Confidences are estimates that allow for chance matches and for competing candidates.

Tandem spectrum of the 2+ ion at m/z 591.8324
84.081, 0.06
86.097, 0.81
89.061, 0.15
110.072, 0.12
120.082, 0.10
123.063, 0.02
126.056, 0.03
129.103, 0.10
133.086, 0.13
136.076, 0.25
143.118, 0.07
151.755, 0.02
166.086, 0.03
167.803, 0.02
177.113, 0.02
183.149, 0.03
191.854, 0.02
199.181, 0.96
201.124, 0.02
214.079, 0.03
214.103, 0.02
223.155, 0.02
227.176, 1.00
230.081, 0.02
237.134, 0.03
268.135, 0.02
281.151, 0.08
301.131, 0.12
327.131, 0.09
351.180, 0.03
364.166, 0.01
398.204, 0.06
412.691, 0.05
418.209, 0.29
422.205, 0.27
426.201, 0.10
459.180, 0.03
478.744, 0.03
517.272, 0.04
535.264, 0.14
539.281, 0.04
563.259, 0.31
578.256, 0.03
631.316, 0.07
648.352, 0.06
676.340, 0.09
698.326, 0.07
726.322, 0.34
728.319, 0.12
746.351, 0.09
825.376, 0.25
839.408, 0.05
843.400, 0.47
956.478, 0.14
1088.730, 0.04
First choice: ILLPDNVHYV
Match probability: 0.99
Elemental formula: C56H87N13O15 | Calculated monoisotopic mass: 1181.6445 Da | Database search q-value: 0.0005 | Organism: Homo sapiens | Residues the ladder does not order: Y9-V10
Peak labels:
227.176,b2+
199.181,a2+
86.097,imm L/I
843.400,y7+
726.322,internal PDNVHY
563.259,internal PDNVH
418.209,y3+
422.205,y7++
825.376,y7-H2O+
136.076,imm Y
956.478,y8+
110.072,imm H
301.131,internal HY
426.201,internal PDNV
327.131,internal PDN
746.351,y6+
281.151,y2+
631.316,y5+
517.272,y4+
351.180,internal NVH
237.134,internal VH
478.744,y8++

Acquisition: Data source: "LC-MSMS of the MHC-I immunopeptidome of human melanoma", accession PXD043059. The analysed material came from Homo sapiens. Recorded for this sample: extract: MHC class I immunoprecipitated peptides. Protease treatment was omitted before the peptides were measured. Acquired on orbitrap.